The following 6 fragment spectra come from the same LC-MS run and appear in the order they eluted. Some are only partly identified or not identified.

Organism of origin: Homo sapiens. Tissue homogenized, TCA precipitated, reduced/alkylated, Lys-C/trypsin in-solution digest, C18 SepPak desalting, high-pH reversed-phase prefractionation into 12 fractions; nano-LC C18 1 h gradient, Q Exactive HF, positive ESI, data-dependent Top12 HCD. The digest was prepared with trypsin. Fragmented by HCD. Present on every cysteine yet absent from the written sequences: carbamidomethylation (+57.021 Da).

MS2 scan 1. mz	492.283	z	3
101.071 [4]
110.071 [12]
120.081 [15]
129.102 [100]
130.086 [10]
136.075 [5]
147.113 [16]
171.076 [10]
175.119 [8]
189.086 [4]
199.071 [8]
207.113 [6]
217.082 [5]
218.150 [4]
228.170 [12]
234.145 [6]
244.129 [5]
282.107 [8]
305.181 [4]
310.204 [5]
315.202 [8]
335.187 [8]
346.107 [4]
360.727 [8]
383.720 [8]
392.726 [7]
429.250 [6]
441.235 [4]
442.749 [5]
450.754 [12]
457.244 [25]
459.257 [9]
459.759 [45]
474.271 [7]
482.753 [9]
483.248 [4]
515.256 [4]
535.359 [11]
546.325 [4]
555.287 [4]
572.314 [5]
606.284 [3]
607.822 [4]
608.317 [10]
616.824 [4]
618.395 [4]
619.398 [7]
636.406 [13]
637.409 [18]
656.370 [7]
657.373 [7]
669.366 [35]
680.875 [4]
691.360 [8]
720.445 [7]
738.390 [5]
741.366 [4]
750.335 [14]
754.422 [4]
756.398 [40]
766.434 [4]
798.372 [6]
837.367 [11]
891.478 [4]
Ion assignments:
147.113,y1 +K
305.181,y3 +GT
546.325,y5 +LQ
754.422,y7 +AH
891.478,y8 +H
616.824,y11^2 +QNV
680.875,y12^2 +K
129.102,y1-18
130.086,y1-17
607.822,y11-18^2
608.317,y11-17^2
101.071,immonium Q
110.071,immonium H
Sequences that fit:
#1 LKQNVHAHLQGTK via the M+1 peak, probability 0.90
Elemental formula: C64H108N22O18 | Share of listed intensity explained: 27% | Organism: Homo sapiens | Precursor neutral mass: 1473.827 Da (M+1 peak)

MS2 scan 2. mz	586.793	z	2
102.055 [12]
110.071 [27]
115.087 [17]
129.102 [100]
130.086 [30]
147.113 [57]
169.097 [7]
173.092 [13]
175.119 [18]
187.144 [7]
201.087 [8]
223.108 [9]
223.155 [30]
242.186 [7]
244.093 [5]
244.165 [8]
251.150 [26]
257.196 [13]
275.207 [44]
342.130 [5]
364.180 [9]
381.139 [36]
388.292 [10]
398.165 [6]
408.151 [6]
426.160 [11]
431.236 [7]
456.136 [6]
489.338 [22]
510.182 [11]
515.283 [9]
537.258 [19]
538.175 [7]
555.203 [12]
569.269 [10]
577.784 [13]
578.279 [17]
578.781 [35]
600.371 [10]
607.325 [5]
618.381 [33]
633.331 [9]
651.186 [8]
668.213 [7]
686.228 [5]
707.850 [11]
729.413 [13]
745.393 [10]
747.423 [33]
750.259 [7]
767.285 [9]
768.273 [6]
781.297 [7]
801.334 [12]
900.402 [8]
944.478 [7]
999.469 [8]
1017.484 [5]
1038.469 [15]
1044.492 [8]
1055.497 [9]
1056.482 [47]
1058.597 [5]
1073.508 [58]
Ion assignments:
147.113,y1 +K
275.207,y2 +K
388.292,y3 +I
489.338,y4 +T
618.381,y5 +E
747.423,y6 +E
431.236,y7^2 +N
1073.508,y9 +D[Dehydrated]D
537.258,y9^2
426.160,b4
555.203,b5 +E
129.102,y1-18
130.086,y1-17
257.196,y2-18
600.371,y5-18
729.413,y6-18
1055.497,y9-18
1056.482,y9-17
408.151,b4-18
538.175,b5-17
767.285,b7-18
768.273,b7-17
169.097,a2
398.165,a4
577.784,precursor-18^2
578.279,precursor-17^2
242.186,internal-IK
244.093,internal-NE
456.136,internal-D[Dehydrated]DNE
102.055,immonium E
Sequences that fit:
#1 VD[Dehydrated]DNEETIKK, probability 0.45
#2 VDD[Dehydrated]NEETIKK, probability 0.45
The fragments leave the site open.
Organism: Homo sapiens | Precursor neutral mass: 1171.571 Da

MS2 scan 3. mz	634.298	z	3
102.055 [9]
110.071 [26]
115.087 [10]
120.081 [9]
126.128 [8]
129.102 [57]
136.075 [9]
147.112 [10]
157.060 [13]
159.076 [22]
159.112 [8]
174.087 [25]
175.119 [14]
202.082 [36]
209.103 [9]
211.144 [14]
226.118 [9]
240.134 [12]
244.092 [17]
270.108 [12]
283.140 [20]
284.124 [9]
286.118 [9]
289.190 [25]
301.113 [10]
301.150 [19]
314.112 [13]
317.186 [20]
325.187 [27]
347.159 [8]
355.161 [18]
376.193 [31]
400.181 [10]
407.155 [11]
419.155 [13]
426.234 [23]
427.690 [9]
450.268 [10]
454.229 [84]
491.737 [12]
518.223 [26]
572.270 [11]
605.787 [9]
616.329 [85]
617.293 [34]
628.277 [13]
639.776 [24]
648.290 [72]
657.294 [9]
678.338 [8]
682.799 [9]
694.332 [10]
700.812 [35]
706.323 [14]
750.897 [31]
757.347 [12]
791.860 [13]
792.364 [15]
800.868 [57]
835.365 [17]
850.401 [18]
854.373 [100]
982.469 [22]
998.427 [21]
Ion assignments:
175.119,y1 +R
376.193,y4 +GGS
628.277,y6 +HD
854.373,y8 +PE
427.690,y8^2
982.469,y9 +K
491.737,y9^2
657.294,y11^2 +W[Oxidation]E
700.812,y12^2 +S
757.347,y13^2 +L
800.868,y14^2 +S
850.401,y15^2 +V
202.082,b2 +NS
301.150,b3 +V
791.860,b14^2
648.290,y11-18^2
283.140,b3-18
284.124,b3-17
174.087,a2
419.155,internal-SW[Oxidation]E
102.055,immonium E
110.071,immonium H
792.364,b14^2 isotope
Sequences that fit:
#1 NSVSLSW[Oxidation]EKPEHDGGSR, probability 0.75
Precursor neutral mass: 1899.872 Da

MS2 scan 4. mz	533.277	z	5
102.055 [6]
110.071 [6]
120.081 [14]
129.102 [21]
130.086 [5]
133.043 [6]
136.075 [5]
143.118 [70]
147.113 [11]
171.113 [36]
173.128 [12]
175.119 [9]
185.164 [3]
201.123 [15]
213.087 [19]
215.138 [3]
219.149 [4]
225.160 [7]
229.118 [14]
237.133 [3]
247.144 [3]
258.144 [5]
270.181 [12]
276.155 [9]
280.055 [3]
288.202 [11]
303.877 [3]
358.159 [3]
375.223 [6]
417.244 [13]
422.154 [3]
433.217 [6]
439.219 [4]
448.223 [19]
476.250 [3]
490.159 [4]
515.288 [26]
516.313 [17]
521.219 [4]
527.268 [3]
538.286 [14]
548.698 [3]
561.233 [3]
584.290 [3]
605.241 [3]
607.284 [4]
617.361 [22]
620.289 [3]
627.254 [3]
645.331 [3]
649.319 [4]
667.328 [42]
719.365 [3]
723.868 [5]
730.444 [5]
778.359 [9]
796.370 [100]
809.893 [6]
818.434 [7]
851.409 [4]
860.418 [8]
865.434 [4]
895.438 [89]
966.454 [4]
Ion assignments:
175.119,y1 +R
288.202,y2 +I
417.244,y3 +E
516.313,y4 +V
617.361,y5 +T
730.444,y6 +I
667.328,b11^2
723.868,b12^2 +I
809.893,b14^2 +N[Deamidated]G
860.418,b15^2 +T
966.454,b17^2 +PD
851.409,b15-18^2
102.055,immonium E
136.075,immonium Y
Sequences that fit:
#1 NTKPYRKDENSIN[Deamidated]GTPDITVEIR via the M+1 peak, probability 0.90
Elemental formula: C113H185N33O41 | Share of listed intensity explained: 20% | Organism: Homo sapiens | Precursor neutral mass: 2661.349 Da (M+1 peak)

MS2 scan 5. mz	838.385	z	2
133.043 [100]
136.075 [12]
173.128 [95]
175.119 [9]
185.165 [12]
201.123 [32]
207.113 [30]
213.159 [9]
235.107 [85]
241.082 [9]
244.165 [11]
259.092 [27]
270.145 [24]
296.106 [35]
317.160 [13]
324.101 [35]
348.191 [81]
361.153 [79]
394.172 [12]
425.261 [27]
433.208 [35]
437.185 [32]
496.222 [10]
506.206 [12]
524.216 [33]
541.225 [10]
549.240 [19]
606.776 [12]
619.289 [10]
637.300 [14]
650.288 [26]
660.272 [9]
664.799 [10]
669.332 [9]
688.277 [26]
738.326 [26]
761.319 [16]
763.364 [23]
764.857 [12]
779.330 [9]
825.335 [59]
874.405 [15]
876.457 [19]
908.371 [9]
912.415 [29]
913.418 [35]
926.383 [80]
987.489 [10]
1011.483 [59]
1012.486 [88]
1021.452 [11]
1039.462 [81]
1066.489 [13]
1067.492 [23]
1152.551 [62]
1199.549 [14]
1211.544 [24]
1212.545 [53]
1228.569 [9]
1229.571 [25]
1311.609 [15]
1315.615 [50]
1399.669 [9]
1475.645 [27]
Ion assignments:
688.277,y6
825.335,y7 +H
926.383,y8 +T
1039.462,y9 +I
1152.551,y10 +I
1315.615,y11 +Y
1475.645,y12 +C
738.326,y12^2
201.123,b2 +SL
361.153,b3 +C
524.216,b4 +Y
637.300,b5 +I
1399.669,b12
764.857,b13^2 +E
259.092,y2-18
908.371,y8-18
1021.452,y9-18
506.206,b4-18
619.289,b5-18
173.128,a2
496.222,a4
296.106,internal-CY-28
324.101,internal-CY
437.185,internal-LCY
133.043,immonium C(cam)
136.075,immonium Y
Sequences that fit:
#1 SLCYIITHGD[Dehydrated]EKEE, probability 0.50
#2 SLCYIITHGDEKE[Dehydrated]E, probability 0.25
#3 SLCYIITHGDE[Dehydrated]KEE, probability 0.10
The fragments leave the site open.
Organism: Homo sapiens | Precursor neutral mass: 1674.755 Da

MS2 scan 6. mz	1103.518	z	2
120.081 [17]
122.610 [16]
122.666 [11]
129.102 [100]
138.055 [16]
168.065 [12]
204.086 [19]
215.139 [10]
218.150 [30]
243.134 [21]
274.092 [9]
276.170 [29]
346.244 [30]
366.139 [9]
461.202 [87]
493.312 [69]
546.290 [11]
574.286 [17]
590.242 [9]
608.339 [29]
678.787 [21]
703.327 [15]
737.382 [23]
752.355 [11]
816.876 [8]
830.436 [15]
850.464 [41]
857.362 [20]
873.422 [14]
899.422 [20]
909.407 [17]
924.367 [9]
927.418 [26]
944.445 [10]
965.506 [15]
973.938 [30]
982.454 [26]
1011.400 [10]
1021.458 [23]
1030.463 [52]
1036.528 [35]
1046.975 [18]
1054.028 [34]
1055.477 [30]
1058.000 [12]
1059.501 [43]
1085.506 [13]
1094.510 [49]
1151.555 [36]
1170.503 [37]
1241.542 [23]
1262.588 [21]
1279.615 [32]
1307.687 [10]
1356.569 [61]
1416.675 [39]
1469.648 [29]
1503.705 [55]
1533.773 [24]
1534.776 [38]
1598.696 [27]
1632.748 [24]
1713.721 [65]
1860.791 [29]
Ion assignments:
218.150,y2 +AK
346.244,y3 +K
493.312,y4 +F
608.339,y5 +D
737.382,y6 +E
850.464,y7 +I
1036.528,y9 +AD
1151.555,y10 +D
1279.615,y11 +Q
1416.675,y12 +H
1503.705,y13 +S
752.355,y13^2
1632.748,y14 +E
816.876,y14^2
873.422,y15^2 +L
982.454,y16^2 +W[Dioxidation]
1046.975,y17^2 +E
243.134,b2 +IE
461.202,b3 +W[Dioxidation]
574.286,b4 +L
703.327,b5 +E
927.418,b7 +SH
1055.477,b8 +Q
1170.503,b9 +D
1241.542,b10 +A
1356.569,b11 +D
678.787,b11^2
1469.648,b12 +I
1598.696,b13 +E
1713.721,b14 +D
857.362,b14^2
1860.791,b15 +F
1030.463,b17^2 +KA
129.102,y1-18
1262.588,y11-17
973.938,y16-17^2
909.407,b7-18
1021.458,b17-18^2
215.139,a2
546.290,a4
899.422,a7
1094.510,precursor-18^2
276.170,internal-FK
590.242,internal-EW[Dioxidation]LE
120.081,immonium F
Sequences that fit:
#1 IEW[Dioxidation]LESHQDADIEDFKAK, probability 0.90
Elemental formula: C97H144N24O35 | Share of listed intensity explained: 81% | Organism: Homo sapiens | Precursor neutral mass: 2205.021 Da